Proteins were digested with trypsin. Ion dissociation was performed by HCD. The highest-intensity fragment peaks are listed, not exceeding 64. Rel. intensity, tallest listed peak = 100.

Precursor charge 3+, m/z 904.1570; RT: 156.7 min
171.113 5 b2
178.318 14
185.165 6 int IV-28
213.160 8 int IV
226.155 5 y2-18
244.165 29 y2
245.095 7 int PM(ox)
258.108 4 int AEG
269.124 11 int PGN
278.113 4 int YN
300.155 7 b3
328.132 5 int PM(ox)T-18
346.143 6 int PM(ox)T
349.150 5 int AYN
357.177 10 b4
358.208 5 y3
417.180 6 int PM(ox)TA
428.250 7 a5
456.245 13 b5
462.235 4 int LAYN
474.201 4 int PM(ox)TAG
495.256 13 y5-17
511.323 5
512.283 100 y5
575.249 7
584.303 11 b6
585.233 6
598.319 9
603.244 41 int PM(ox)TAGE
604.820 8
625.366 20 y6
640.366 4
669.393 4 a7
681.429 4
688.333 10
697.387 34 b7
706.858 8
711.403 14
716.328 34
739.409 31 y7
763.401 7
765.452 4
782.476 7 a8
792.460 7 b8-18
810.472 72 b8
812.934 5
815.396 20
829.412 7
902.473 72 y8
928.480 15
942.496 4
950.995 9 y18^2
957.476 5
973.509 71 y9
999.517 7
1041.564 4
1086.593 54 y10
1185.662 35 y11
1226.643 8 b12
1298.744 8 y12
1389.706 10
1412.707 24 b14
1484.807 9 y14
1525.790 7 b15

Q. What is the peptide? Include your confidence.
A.
#1 VAEGVQLLPM(ox)TAGEIVLAYNLPGNPK, probability 99%

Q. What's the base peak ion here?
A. The ion at m/z 512.283 is y5, corresponding to the last 5 residues (PGNPK), charge 1+.

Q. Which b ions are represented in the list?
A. b2, b3, b4, b5, b6, b7, b8, b12, b14 and b15.

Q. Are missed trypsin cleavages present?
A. No, none.